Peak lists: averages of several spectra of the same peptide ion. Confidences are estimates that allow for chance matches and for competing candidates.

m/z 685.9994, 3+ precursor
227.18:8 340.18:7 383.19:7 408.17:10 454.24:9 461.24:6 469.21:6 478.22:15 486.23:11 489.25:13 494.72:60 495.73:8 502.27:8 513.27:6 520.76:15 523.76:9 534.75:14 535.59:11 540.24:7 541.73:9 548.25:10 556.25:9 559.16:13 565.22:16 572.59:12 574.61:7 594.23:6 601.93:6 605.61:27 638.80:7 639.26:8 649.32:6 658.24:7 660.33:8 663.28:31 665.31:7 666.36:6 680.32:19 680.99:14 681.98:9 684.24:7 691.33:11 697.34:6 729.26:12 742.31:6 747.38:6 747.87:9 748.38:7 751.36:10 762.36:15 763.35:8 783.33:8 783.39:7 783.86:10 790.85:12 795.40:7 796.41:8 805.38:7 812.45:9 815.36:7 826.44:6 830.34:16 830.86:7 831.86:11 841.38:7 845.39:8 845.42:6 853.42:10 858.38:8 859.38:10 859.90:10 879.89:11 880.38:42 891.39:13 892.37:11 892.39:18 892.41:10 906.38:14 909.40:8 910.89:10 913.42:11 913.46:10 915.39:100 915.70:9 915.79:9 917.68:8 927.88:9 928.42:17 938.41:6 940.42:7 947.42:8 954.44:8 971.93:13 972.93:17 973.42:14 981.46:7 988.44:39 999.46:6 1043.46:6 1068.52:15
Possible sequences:
  LLAVC(cam)HTC(cam)IPEVDQESGK - 99%
Elemental formula: C86H142N24O30S2
Calculated monoisotopic mass: 2054.9765 Da
Matched intensity: 38%
Backbone bonds with an ion: 11 of 17
Stretches of unproven order: C5-T7, Q14-K18
Fragment matches:
340.18 → internal IPE
469.21 → b8-H2O++
478.22 → b8++
494.72 → y9++
534.75 → b9++
548.25 → y5
559.16 → internal C(cam)HTC(cam)
638.80 → b11-H2O++
663.28 → y6
680.32 → parent-NH3+++
697.34 → b12++
762.36 → y7
763.35 → y7 iso1
795.40 → b7
830.34 → y14++
879.89 → y15++
891.39 → y8
892.41 → y8 iso1
906.38 → y16-H2O++
915.39 → y16++
971.93 → y17++
988.44 → y9
1068.52 → b9

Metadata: The analysed material came from Zea mays. Tandem mass spectra were obtained by CID.